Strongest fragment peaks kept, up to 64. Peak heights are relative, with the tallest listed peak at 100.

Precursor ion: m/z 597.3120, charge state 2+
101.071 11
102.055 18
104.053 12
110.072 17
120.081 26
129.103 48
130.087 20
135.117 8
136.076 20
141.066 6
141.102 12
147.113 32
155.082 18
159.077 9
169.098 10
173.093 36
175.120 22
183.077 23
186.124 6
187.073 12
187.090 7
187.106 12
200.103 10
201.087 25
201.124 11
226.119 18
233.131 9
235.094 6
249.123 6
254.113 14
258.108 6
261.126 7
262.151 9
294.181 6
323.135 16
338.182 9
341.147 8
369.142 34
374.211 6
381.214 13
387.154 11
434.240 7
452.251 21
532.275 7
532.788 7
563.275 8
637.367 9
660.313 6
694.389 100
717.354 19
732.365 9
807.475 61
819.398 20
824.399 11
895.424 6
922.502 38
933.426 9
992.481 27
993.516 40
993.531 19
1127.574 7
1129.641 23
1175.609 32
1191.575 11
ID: EAADIGK[Carbamidomethyl]ASFK (90%)
Modified residues: carbamidomethylation on K7
Formula: C52H84N14O18
Mass error: +0.5 ppm
Intensity explained: 54%
Cleavages seen: 10 of 10
Organism: Trypanosoma brucei
Precursor neutral mass: 1192.609 Da
Residues whose order the peaks leave open: none
Peak assignments:
102.06,a1
120.08,Imm-F
129.10,y1-H2O
130.09,y1-NH3
141.07,internal-AS-H2O
147.11,y1
159.08,internal-AS
173.09,a2
183.08,b2-H2O
187.07,internal-AD
201.09,b2
254.11,b3-H2O
258.11,internal-AAD
294.18,y2
369.14,b4-H2O
381.21,y3
387.15,b4
434.24,y4-H2O
452.25,y4
532.79,y10²⁺
637.37,y5
694.39,y6
807.48,y7
922.50,y8
993.53,y9

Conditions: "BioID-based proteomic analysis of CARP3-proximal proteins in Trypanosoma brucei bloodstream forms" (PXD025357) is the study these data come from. The sample originates from Trypanosoma brucei. Sample details: material: cells; time: bloodstream form. The peptides come from proteins digested with trypsin. What were the spectra measured on? Q Exactive. The software merged each recognised isotope cluster into one peak at charge 1.